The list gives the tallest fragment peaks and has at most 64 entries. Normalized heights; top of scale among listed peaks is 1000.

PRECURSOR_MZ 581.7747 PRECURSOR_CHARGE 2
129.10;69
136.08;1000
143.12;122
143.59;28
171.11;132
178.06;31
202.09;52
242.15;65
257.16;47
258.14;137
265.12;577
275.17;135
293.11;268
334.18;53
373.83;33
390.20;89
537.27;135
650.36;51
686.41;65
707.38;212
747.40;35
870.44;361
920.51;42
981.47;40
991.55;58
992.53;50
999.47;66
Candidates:
- YEYGIFDQK (prob. 0.99)
Modifications: none
Formula: C55H75N11O17
Precursor error: +0.5 ppm
Share of listed intensity explained: 87%
Bonds covered: 7 of 8
Observed mass: 1161.535 Da
Matched peaks: 129.10 (y1-H2O) | 136.08 (immonium Y) | 143.12 (int. GI-CO) | 171.11 (int. GI) | 257.16 (y2-H2O) | 258.14 (y2-NH3) | 265.12 (a2) | 275.17 (y2) | 293.11 (b2) | 390.20 (y3) | 537.27 (y4) | 650.36 (y5) | 707.38 (y6) | 870.44 (y7) | 981.47 (y8-H2O) | 999.47 (y8)

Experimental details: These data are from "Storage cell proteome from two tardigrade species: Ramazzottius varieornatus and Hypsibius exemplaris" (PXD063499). Species listed for the study: Ramazzottius varieornatus and Hypsibius exemplaris. Recorded for this sample: material: storage cells; treatment: starved 48 h. The digesting enzyme was trypsin. The instrument was Orbitrap Exploris 480, and the fragmentation method was HCD.